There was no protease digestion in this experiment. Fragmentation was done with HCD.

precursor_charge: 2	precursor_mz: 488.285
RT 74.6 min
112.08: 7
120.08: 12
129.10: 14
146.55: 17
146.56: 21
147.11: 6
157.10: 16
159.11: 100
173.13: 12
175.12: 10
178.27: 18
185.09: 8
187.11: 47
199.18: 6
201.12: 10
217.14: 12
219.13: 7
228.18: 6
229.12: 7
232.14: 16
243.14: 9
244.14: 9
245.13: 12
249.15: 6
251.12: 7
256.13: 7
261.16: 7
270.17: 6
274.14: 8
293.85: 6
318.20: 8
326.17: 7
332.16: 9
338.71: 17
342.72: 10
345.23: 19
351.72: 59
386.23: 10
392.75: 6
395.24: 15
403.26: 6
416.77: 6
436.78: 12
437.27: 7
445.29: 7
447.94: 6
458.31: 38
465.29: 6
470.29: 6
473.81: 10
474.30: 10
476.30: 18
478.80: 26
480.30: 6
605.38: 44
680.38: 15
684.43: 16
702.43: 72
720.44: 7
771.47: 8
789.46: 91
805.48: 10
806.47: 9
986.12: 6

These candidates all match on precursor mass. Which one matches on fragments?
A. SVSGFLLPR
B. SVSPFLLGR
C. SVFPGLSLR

B. Matched b and y ion counts: 7 for A, 11 for B and 4 for C.

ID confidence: almost certain
Assigned peaks: immonium F (120.08) | internal SP-CO (157.10) | a2 (159.11) | y1 (175.12) | internal SP (185.09) | b2 (187.11) | internal PF-CO (217.14) | y2 (232.14) | internal PF (245.13) | b3-H2O (256.13) | internal FL (261.16) | b3 (274.14) | y3 (345.23) | y6++ (351.72) | y7-H2O++ (386.23) | y7++ (395.24) | y4 (458.31) | y5 (605.38) | y6 (702.43) | y7 (789.46)